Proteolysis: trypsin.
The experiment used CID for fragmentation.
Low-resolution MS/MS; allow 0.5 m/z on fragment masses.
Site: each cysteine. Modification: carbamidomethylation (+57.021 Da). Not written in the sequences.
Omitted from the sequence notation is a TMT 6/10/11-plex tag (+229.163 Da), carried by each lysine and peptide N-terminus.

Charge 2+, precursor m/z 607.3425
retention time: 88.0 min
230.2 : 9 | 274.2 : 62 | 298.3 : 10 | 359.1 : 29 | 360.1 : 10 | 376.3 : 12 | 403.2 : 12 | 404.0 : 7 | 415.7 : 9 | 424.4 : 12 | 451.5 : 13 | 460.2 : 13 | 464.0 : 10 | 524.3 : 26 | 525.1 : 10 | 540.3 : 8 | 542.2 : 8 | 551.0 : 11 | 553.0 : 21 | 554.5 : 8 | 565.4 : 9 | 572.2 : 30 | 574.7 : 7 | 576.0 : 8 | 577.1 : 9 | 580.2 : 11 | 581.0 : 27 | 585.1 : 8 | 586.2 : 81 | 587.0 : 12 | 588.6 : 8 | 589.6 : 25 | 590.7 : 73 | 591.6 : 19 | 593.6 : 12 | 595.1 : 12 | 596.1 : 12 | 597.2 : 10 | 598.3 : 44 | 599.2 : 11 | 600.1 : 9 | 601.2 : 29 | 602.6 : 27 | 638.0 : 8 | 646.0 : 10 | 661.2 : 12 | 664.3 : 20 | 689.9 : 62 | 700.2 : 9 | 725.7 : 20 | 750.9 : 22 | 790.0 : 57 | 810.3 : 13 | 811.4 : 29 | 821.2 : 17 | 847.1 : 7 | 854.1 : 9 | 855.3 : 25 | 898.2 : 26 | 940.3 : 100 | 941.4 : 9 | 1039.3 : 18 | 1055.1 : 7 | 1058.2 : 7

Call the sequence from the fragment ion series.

From precursor m/z 607.3425 and charge 2+, the neutral mass comes to 1212.670 Da.

For the y series, read from the C-terminus and start from water plus a proton (19.018):
y2 274.2: +255.2 = a gap that fits R + V (order open)
y3 403.2: +129.0 = E
y 821.2: +418.0 = a gap, left open
MH+ minus the last y ion: 392.5 = Y with the terminal +229.16

With a proton (1.007) as the starting point, the b ladder from the N-terminus reads:
b2 464.0: +463.0 = a gap that fits A + Y, or F + S, or H + P, or M(+15.99) + S, after taking off the terminal +229.16 (order open)
b3 577.1: +113.1 = L/I
b4 664.3: +87.2 = S
b5 811.4: +147.1 = F
b6 940.3: +128.9 = E
b7 1039.3: +99.0 = V
End of the b ladder to MH+ - H2O: 156.4 = R

The complement of y 821.2 lies 70.5 from b 464.0: A

This spectrum was matched to YALSFEVR, which has a computed mass of 1212.671 Da. The mass differences alone cannot distinguish L from I.

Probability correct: 95%
Peak assignments: y2 at 274.2, y3 at 403.2, b2 at 464.0, b3 at 577.1, p-H2O++ at 598.3, b4 at 664.3, b5 at 811.4, y7 at 821.2, b6 at 940.3, b6 isotope at 941.4, b7 at 1039.3